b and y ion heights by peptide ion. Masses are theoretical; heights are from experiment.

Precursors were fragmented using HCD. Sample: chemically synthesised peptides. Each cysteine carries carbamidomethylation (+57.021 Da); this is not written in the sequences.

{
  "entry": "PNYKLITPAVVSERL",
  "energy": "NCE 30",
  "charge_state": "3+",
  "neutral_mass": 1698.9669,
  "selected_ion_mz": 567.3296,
  "mass_to_charge": [132.102,212.103,252.134,288.203,302.177,365.218,375.166,415.742,417.246,435.756,464.269,499.787,503.261,504.278,549.321,603.346,616.345,702.414,729.429,744.943,773.452,801.964,830.477,870.504,971.552,998.567,1097.635],
  "rel_int": [0.140,0.160,0.020,0.080,0.030,0.040,0.100,0.060,0.080,0.430,0.100,0.190,0.120,0.840,0.100,1.000,0.100,0.630,0.110,0.030,0.350,0.030,0.200,0.530,0.060,0.130,0.050],
  "ann": ["y1","b2","b4(2+)","y2","y5(2+)","b6(2+)","b3","b7(2+)","y3","y8(2+)","b8(2+)","b9(2+)","b4","y4","b10(2+)","y5","b5","y6","b6","y13(2+)","y7","y14(2+)","b7","y8","y9","b9","b10"]
}

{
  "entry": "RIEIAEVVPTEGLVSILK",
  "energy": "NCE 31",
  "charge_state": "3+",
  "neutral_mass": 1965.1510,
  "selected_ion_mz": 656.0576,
  "mass_to_charge": [147.113,260.197,292.182,356.703,373.281,399.235,406.237,455.771,460.313,512.319,528.819,559.381,578.353,583.356,672.465,712.399,729.487,784.469,797.446,811.467,858.529,910.536,959.577,1056.630,1155.698],
  "rel_int": [0.040,0.040,0.020,0.060,0.010,0.020,0.060,0.010,0.090,0.050,0.690,0.050,0.040,0.080,0.030,0.810,0.160,0.030,0.030,1.000,0.170,0.700,0.170,0.820,0.020],
  "ann": ["y1","y2","b5(2+)","b6(2+)","y3","b3","b7(2+)","b8(2+)","y4","b4","y10(2+)","y5","y11(2+)","b5","y6","b6","y7","y15(2+)","b15(2+)","b7","y8","b8","y9","y10","y11"]
}

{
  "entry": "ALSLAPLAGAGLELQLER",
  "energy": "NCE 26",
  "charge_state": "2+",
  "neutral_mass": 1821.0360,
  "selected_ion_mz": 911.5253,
  "mass_to_charge": [175.119,185.128,272.160,304.162,385.245,417.246,456.282,545.304,553.334,658.388,666.419,683.888,719.407,737.456,787.431,794.477,865.514,900.515,957.536,1028.573,1085.595,1156.632,1269.716,1366.769,1437.806],
  "rel_int": [0.020,0.030,0.110,0.020,0.070,0.030,0.160,0.030,0.030,0.040,0.020,0.530,0.130,0.040,0.050,0.010,0.020,0.030,0.140,0.060,0.300,0.140,0.030,1.000,0.110],
  "ann": ["y1","b2","b3","y2","b4","y3","b5","y4","b6","y5","b7","y13(2+)","y14(2+)","b8","y6","b9","b10","y7","y8","y9","y10","y11","y12","y13","y14"]
}